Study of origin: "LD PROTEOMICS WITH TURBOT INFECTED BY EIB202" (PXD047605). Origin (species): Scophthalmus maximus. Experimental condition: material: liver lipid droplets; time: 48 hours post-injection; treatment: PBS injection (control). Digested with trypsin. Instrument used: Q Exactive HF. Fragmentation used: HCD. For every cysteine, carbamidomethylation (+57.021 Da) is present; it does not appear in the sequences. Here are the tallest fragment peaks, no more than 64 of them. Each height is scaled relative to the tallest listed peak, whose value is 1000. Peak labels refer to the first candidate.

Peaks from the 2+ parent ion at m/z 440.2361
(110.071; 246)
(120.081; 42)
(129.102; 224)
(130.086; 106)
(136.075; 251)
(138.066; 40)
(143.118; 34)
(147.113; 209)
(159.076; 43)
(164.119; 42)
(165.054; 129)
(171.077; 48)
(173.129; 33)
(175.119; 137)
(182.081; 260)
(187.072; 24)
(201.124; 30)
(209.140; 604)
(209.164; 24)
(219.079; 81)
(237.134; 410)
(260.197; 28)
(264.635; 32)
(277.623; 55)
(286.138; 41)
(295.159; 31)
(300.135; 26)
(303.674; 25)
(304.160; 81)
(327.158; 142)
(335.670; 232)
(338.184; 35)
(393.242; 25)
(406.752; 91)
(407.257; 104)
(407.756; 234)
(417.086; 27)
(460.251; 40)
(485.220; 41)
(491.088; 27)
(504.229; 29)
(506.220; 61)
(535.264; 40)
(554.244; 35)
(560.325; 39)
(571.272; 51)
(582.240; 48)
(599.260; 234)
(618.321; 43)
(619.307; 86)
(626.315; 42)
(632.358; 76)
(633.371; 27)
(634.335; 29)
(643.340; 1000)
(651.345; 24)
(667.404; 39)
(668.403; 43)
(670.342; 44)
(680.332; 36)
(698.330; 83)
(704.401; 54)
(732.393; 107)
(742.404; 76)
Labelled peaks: y1 = 175.119, y2 = 304.160, y5 = 643.340, y6 = 742.404, b2 = 237.134, y5-17 = 626.315, a2 = 209.140, immonium H = 110.071
Likeliest peptide: HVPLEER (probable, 90%)
Mods: none | Chemical formula: C38H62N12O12 | Monoisotopic mass: 878.4610 Da | Precursor mass error: -3.8 ppm | Explained intensity: 39% | Observed mass: 878.458 Da | Cleavage: one end was not made by the enzyme